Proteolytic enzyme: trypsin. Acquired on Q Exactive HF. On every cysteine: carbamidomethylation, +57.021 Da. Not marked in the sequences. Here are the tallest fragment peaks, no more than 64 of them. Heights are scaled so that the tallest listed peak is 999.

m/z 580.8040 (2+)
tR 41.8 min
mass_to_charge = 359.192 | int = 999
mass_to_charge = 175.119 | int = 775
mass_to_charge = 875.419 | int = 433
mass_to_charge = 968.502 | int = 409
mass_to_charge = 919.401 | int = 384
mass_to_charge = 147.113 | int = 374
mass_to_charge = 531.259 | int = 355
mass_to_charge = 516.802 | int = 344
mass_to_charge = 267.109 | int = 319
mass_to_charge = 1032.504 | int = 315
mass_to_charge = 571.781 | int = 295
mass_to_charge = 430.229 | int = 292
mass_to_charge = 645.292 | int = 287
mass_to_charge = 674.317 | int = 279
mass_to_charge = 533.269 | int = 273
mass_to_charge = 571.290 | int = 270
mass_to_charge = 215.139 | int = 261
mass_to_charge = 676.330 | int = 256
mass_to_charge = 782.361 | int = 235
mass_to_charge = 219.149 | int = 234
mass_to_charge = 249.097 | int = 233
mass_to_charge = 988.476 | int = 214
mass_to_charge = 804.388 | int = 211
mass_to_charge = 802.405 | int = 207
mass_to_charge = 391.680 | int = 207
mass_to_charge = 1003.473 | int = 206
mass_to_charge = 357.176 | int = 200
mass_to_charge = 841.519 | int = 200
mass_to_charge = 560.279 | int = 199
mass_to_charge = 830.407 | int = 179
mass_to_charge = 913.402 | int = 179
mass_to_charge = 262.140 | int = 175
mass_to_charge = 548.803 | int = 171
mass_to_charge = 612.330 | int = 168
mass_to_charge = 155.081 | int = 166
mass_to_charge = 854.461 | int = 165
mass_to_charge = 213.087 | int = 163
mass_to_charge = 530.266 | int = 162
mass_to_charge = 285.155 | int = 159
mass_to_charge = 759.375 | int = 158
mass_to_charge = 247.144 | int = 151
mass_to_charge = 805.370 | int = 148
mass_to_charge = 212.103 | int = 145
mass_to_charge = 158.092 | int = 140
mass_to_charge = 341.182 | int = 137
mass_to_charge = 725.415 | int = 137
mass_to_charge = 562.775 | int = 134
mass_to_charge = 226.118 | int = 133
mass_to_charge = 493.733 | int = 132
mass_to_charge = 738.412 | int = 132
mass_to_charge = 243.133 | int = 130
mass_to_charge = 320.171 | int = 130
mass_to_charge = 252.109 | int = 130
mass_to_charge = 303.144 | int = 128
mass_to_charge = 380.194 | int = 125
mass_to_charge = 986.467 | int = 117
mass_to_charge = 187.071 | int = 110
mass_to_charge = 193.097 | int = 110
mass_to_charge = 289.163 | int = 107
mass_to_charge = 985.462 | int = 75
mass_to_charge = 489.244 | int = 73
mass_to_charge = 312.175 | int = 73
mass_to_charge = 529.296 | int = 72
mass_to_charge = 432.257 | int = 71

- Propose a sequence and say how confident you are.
  - KNEIM(ox)VAPDK (99%)

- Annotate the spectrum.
  147.113 y1+
262.140 y2+
359.192 y3+
430.229 y4+
529.296 y5+
676.330 y6+
1032.504 y9+
802.405 b7+
341.182 y3-H2O+
725.415 y7-CH4SO+
854.461 y8-CH4SO+
968.502 y9-CH4SO+
226.118 b2-NH3+
738.412 b7-CH4SO+
548.803 prec-CH4SO++
357.176 internal NEI